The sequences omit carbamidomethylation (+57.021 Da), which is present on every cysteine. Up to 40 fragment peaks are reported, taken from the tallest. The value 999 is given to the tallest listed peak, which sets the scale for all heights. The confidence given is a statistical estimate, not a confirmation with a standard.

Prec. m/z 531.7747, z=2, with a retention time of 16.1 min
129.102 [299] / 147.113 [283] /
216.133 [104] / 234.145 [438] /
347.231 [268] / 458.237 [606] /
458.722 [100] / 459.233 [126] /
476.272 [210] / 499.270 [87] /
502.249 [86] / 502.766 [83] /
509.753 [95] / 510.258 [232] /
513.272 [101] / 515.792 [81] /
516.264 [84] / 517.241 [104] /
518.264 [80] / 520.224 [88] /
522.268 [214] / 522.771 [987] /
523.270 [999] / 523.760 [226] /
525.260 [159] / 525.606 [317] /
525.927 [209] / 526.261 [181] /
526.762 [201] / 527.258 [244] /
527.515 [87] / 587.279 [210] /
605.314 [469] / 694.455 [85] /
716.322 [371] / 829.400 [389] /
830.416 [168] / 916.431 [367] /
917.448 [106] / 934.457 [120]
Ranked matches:
1) RSVDEELSK - 99%
Mods: none; Theoretical neutral mass: 1061.5353 Da; Cleavages seen: 5 of 8; Observed mass: 1061.535 Da; Stretches of unproven order: R1-D4
Annotated peaks:
* 523.270 = precursor-18^2 isotope
* 522.771 = precursor-18^2
* 458.237 = b(4)
* 605.314 = y(5)
* 234.145 = y(2)
* 829.400 = b(7)
* 716.322 = b(6)
* 916.431 = b(8)
* 129.102 = y(1)-18
* 147.113 = y(1)
* 347.231 = y(3)
* 587.279 = b(5)
* 476.272 = y(4)
* 216.133 = y(2)-18
* 458.722 = b(8)^2

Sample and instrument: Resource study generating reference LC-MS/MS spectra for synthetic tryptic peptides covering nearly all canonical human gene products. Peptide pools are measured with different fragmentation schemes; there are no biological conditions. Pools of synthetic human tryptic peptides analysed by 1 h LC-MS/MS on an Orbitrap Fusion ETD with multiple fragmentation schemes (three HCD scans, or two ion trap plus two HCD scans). The sample: run type: standard. Fragmentation technique: HCD. Source: synthetic peptides.